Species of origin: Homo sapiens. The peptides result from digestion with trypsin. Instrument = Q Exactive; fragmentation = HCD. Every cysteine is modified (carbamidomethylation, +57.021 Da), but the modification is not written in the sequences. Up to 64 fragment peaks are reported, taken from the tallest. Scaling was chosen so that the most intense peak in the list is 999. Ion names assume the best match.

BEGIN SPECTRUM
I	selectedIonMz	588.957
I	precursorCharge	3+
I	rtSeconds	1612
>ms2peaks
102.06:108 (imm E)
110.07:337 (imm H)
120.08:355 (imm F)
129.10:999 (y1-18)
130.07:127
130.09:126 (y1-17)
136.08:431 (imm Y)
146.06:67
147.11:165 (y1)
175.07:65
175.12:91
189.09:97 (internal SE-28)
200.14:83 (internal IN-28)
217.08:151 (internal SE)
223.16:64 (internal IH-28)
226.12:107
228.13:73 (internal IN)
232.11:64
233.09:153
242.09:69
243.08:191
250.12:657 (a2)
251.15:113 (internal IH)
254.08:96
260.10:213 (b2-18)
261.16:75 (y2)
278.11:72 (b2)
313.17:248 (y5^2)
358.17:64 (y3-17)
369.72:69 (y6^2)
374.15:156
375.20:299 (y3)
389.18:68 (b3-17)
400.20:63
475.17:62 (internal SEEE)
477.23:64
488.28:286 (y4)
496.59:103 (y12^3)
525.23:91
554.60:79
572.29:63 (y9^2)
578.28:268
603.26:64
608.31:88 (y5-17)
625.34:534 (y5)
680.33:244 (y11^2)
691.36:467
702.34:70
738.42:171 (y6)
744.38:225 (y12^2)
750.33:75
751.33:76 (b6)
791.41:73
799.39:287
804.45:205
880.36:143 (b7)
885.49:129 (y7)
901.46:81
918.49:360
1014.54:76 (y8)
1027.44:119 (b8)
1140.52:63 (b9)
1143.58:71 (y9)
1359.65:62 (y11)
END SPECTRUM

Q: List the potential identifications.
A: NYKSEEEFIHINNK
Conf.: very strong
Other candidates: none in contention